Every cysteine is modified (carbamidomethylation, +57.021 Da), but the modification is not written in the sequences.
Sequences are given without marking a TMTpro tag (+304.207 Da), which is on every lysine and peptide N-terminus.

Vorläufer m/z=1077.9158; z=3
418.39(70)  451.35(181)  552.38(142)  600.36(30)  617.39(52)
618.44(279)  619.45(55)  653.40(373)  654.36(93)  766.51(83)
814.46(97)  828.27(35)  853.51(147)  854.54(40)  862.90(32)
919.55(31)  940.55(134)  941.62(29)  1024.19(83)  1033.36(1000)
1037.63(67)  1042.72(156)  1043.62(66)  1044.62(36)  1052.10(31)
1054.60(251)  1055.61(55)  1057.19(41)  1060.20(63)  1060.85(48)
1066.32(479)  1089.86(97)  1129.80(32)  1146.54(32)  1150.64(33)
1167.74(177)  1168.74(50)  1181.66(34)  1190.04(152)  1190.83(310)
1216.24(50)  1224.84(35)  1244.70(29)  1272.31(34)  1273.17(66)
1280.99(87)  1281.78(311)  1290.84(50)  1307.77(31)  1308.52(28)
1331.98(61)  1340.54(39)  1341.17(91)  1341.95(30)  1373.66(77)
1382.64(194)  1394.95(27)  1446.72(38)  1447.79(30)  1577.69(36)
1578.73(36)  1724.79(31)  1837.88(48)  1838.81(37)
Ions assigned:
451.35: y(1)
552.38: y(2)
653.40: y(3)
766.51: y(4)
853.51: y(5)
940.55: y(6)
1054.60: y(7)
1167.74: y(8)
1394.95: y(10)
828.27: y(12)++
1052.10: y(16)++
1307.77: y(21)++
418.39: b(1)
618.44: b(3)
814.46: b(5)
1042.72: b(7)
1129.80: b(8)
1244.70: b(9)
1446.72: b(11)
1577.69: b(12)
1724.79: b(13)
862.90: b(13)++
1837.88: b(14)
919.55: b(14)++
1033.36: b(16)++
1089.86: b(17)++
1146.54: b(18)++
1190.04: b(19)++
1341.17: b(22)++
1037.63: y(7)-NH3
1150.64: y(8)-NH3
600.36: b(3)-H2O
1024.19: b(16)-H2O++
1382.64: b(23)-H2O++ or b(23)-NH3++
619.45: b(3) iso1
654.36: y(3) iso1
854.54: y(5) iso1
941.62: y(6) iso1
1043.62: b(7) iso1
1055.61: y(7) iso1
1168.74: y(8) iso1
1447.79: b(11) iso1
1578.73: b(12) iso1
1838.81: b(14) iso1
Candidate sequences:
- ISIPVDISDSDMM[+15.9949]LNIINSSITTK	fair
- ISIPVDISDSDM[+15.9949]MLNIINSSITTK	speculative
The peaks do not settle the modification site.
Protein's organism: Homo sapiens
Observed mass: 3230.726 Da

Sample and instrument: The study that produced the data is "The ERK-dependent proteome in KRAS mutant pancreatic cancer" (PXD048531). organism=Homo sapiens. Conditions of this sample: material: cultured cells; health: pancreatic ductal adenocarcinoma (KRAS mutant); extract: total peptides (global proteome); multiplexed conditions: SCH772984 1 uM vs vehicle (DMSO), 1 h and 24 h; fraction: 15. Proteolysis was carried out with trypsin. Acquired on Orbitrap Fusion Lumos with CID. MS2 resolution: low (0.5 m/z tolerance).